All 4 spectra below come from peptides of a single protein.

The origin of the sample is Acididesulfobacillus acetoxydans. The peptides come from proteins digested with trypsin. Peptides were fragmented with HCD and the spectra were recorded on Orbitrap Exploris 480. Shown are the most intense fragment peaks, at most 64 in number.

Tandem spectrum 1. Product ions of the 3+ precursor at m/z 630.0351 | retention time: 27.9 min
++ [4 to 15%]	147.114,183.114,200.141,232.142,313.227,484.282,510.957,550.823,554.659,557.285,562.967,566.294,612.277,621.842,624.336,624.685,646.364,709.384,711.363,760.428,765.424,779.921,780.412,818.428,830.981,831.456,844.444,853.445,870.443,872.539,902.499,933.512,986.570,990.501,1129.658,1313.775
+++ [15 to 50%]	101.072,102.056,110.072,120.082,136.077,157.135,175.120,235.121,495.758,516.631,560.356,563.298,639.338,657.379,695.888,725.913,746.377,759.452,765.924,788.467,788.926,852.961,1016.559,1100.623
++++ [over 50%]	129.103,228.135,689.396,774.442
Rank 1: AGVLPHALINNVESKLGR - almost certain
Peak labels: 774.442 -> y14^2+; 689.396 -> y6; 228.135 -> b3; 560.356 -> y5; 725.913 -> y13^2+; 235.121 -> PH internal; 1016.559 -> y9; 765.924 -> y14-NH3^2+; 175.120 -> y1; 101.072 -> a2; 759.452 -> b8; 1100.623 -> b11; 110.072 -> imm(H); 657.379 -> y12^2+; 788.467 -> y7; 102.056 -> imm(E); 872.539 -> b9; 1313.775 -> y12; 200.141 -> a3; 232.142 -> y2; 902.499 -> y8; 646.364 -> b7; 550.823 -> b11^2+; 986.570 -> b10; 830.981 -> y15^2+; 765.424 -> y14-H2O^2+

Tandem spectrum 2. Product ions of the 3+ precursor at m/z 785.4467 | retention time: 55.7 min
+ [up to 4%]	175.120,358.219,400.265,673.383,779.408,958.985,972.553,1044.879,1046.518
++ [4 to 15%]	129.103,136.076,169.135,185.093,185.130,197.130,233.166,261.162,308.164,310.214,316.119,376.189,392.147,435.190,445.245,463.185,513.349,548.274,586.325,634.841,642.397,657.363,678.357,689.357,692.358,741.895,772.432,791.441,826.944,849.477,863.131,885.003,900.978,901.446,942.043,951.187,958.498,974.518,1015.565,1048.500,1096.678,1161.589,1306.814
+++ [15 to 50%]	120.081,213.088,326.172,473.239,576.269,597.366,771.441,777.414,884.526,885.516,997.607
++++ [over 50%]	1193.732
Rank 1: DPLFLAEDFIPVILEEIRPK - almost certain
Peak labels: 1193.732 -> y10; 326.172 -> b3; 597.366 -> y10^2+; 120.081 -> imm(F); 997.607 -> y8; 884.526 -> y7; 771.441 -> y6; 473.239 -> b4; 213.088 -> b2; 586.325 -> b5; 463.185 -> AEDF internal; 901.446 -> b8; 197.130 -> PV internal; 885.003 -> y15^2+; 169.135 -> PV-CO internal; 233.166 -> LF-CO internal; 1048.500 -> b9; 1161.589 -> b10; 185.093 -> a2; 657.363 -> b6; 1306.814 -> y11; 261.162 -> LF internal; 129.103 -> y1-H2O; 445.245 -> a4; 376.189 -> DFI internal; 513.349 -> y4; 642.397 -> y5; 392.147 -> EDF internal; 310.214 -> IPV internal; 185.130 -> LA internal; 1096.678 -> y9; 849.477 -> y14^2+; 308.164 -> b3-H2O; 400.265 -> y3

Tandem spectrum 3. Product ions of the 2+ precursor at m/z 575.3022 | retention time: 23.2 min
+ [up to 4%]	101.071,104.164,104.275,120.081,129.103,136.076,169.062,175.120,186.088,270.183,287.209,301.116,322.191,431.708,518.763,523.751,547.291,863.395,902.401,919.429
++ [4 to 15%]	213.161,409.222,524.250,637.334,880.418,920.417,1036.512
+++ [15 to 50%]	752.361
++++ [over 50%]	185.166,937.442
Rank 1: LVGQDLDSFR - almost certain
Peak labels: 937.442 -> y8; 185.166 -> a2; 752.361 -> y6; 213.161 -> b2; 637.334 -> y5; 409.222 -> y3; 524.250 -> y4; 1036.512 -> y9; 920.417 -> y8-NH3; 880.418 -> y7; 175.120 -> y1; 186.088 -> GQ internal; 301.116 -> GQD internal; 431.708 -> y7-H2O^2+; 863.395 -> y7-NH3; 101.071 -> imm(Q); 270.183 -> b3; 919.429 -> y8-H2O; 322.191 -> y2; 120.081 -> imm(F); 518.763 -> y9^2+

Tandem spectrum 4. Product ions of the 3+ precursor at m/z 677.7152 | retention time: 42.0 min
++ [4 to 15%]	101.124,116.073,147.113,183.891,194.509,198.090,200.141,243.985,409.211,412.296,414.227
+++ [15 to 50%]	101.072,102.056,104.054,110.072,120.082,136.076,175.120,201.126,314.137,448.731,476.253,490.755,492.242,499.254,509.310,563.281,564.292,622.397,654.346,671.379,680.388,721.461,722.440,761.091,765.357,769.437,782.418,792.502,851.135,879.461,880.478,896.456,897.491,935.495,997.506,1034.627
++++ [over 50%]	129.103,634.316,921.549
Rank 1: TPDLGGIQNTIEAVLYAKK - almost certain
Peak labels: 921.549 -> y8; 129.103 -> y1-H2O; 792.502 -> y7; 654.346 -> b7; 1034.627 -> y9; 509.310 -> y4; 622.397 -> y5; 101.072 -> imm(Q); 102.056 -> imm(E); 136.076 -> imm(Y); 721.461 -> y6; 782.418 -> b8; 896.456 -> b9; 314.137 -> b3; 997.506 -> b10; 680.388 -> y12-H2O^2+; 409.211 -> b4-H2O; 147.113 -> y1
Likely also present: IGKIVVAYDKTGKPITTHDLEVDGAMAAWMR/5 at m/z 678.16, with 175.120 -> y1; 412.296 -> b4; 492.242 -> y3; 563.281 -> y4; 634.316 -> y5; 765.357 -> y6

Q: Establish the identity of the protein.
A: methylaspartate ammonia-lyase (DEACI_0128, A0A8S0WDS4).

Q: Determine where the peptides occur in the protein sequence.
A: DPLFLAEDFIPVILEEIRPK (81-100), LVGQDLDSFR (101-110), AGVLPHALINNVESKLGR (190-207), TPDLGGIQNTIEAVLYAKK (332-350).

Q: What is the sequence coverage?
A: Sequence coverage: 67/425 residues, 16%.